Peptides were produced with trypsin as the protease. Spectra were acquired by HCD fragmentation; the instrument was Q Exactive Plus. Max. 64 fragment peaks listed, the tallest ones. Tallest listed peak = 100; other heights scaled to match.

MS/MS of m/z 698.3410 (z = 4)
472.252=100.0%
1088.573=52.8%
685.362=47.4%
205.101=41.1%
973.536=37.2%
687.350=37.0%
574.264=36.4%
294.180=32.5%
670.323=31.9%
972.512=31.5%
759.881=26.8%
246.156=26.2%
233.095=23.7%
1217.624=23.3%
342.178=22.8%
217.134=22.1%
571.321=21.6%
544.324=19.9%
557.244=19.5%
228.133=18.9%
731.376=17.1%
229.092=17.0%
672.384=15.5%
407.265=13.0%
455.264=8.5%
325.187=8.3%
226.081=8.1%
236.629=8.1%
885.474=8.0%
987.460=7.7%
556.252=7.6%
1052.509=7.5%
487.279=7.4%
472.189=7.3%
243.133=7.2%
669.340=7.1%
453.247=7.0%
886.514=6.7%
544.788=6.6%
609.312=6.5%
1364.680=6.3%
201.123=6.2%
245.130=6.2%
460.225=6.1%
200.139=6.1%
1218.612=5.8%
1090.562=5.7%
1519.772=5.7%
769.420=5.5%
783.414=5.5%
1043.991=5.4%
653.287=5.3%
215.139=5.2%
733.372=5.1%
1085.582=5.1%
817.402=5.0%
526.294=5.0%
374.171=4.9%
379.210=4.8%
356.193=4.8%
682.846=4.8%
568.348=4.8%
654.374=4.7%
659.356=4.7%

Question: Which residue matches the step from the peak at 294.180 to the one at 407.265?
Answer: Gap: 113.085 | Match: leucine or isoleucine (L/I) | Residue mass: 113.084

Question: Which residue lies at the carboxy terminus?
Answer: Lysine, K.

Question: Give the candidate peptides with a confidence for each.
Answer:
1) TMLNNIIENNDGPFEN[Deamidated]STIQHIFK (99%)

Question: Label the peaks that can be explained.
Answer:
internal-LN-CO	200.139
a2	205.101
internal-TI	215.139
internal-LN	228.133
internal-NN	229.092
b2	233.095
internal-IE	243.133
internal-ML	245.130
y2	294.180
y8+++	325.187
internal-LNN	342.178
internal-PFE	374.171
internal-IQH	379.210
y3	407.265
internal-LNNI	455.264
b4	460.225
y8++	487.279
y4	544.324
y9++	544.788
b5-H2O	556.252
b5-NH3	557.244
b5	574.264
y10++	609.312
a6	659.356
b6-H2O	669.340
b6-NH3	670.323
y5	672.384
y11++	682.846
b6	687.350
y12++	731.376
y13++	759.881
b7-NH3	783.414
y14++	817.402
y7	886.514
y8	973.536
y17-NH3++	987.460
y18-NH3++	1043.991
y18++	1052.509
y9	1088.573
y10	1217.624
y11	1364.680

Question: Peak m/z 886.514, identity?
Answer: m/z 886.514 corresponds to y7, i.e. the last 7 residues (TIQHIFK), charge 1+.

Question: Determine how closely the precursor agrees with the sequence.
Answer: By calculation the m/z is 698.3405, which means an error of +0.7 ppm.

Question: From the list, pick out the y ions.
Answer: y2, y3, y4, y5, y7, y8, y9, y10, y11, y12, y13, y14 and y18.

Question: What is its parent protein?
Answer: Protein AroA(G) (aroA, P39912, Bacillus subtilis), residues 53 to 76.